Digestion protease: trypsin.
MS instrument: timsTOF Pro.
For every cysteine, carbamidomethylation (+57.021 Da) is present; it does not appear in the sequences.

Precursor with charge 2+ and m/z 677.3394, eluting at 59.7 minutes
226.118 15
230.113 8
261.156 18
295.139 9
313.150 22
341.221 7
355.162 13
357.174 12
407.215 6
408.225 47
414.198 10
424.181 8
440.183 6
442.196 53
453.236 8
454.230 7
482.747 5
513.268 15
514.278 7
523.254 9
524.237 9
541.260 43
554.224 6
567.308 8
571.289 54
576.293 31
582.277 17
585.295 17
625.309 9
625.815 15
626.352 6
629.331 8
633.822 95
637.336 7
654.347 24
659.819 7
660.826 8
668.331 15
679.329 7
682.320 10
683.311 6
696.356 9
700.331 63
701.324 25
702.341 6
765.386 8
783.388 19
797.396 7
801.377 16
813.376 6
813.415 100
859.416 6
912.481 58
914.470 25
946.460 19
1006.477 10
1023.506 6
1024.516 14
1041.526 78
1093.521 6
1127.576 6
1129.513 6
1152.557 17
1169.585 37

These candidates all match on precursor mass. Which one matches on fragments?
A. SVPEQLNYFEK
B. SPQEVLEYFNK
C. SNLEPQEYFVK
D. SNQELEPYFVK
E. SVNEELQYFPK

Select B (SPQEVLEYFNK).

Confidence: very high, 99%
Marked peaks: {"813.415": "y6", "633.822": "y10²⁺", "1041.526": "y8", "700.331": "y5", "912.481": "y7", "571.289": "y4", "442.196": "b4", "408.225": "y3", "541.260": "b5", "1169.585": "y9", "576.293": "y9-H2O²⁺", "654.347": "b6", "313.150": "b3", "783.388": "b7", "946.460": "b8", "261.156": "y2", "1152.557": "y9-NH3", "585.295": "y9²⁺", "668.331": "precursor-H2O²⁺", "226.118": "int. PQ", "513.268": "a5", "355.162": "int. PQE", "357.174": "int. QEV", "414.198": "a4", "682.320": "y5-H2O", "625.309": "y10-NH3²⁺", "523.254": "b5-H2O", "295.139": "b3-H2O", "696.356": "int. PQEVLE", "524.237": "b5-NH3", "765.386": "b7-H2O", "424.181": "b4-H2O", "454.230": "int. PQEV", "554.224": "int. EYFN", "1093.521": "b9", "683.311": "y5-NH3", "1023.506": "y8-H2O", "407.215": "y6²⁺", "440.183": "int. EYF", "626.352": "a6"}